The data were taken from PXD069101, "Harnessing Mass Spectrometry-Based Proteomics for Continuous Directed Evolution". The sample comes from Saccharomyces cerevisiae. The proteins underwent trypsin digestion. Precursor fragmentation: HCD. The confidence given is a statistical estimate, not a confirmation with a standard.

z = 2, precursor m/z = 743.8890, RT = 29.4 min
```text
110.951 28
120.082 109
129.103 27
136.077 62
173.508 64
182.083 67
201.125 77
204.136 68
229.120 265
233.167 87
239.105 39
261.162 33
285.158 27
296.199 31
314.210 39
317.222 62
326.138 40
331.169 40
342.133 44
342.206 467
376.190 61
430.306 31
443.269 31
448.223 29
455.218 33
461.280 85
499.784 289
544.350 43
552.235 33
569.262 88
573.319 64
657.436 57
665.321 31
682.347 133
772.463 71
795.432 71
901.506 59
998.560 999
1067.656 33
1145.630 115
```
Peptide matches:
#1 YINGLPTVFGVSGY (tentative, 60%)
Interpreted peaks:
120.082	immonium F
136.077	immonium Y
182.083	y1
239.105	y2
326.138	y3
448.223	b4